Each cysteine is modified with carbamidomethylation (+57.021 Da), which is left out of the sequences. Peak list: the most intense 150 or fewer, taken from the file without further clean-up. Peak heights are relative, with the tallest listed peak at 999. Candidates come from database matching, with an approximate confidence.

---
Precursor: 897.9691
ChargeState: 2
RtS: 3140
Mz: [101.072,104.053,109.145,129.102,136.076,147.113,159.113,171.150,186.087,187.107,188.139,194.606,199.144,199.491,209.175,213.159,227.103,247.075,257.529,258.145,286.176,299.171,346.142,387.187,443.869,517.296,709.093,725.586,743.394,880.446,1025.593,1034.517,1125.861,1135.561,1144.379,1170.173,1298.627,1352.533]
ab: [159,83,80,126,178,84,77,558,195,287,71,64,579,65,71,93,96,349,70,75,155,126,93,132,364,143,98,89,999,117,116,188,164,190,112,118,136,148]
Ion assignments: 147.11 -> y(1) +K, 517.30 -> y(4) +LQE, 743.39 -> y(6) +PE, 1034.52 -> y(9) +GAY, 1135.56 -> y(10) +T, 1298.63 -> y(11) +Y, 199.14 -> b(2) +VV, 129.10 -> y(1)-H2O, 258.15 -> y(2)-H2O, 387.19 -> y(3)-NH3, 171.15 -> a(2), 186.09 -> int(GQ), 213.16 -> int(VI), 227.10 -> int(PE), 299.17 -> int(IGQ), 101.07 -> immonium Q, 136.08 -> immonium Y
Rank 1: VVIGQYTGAYPELQEK
Probability correct: 90%
PTMs: none; Elemental formula: C82H127N19O26; Monoisotopic mass: 1793.9200 Da; Error: +2.1 ppm; Bonds covered: 7 of 15; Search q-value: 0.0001; Protein: Alanine--tRNA ligase (alaS, A0A0B7GYM9); Residues: 338-353; Neutral mass: 1793.924 Da; Order not shown by the fragments: I3-Q5, G8-Y10, P11-E12, L13-E15

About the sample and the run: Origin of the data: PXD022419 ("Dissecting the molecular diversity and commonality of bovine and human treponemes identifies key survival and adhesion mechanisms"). Recorded for this sample: material: cell pellet. Protein cleavage by trypsin. Analysis was carried out on Q Exactive.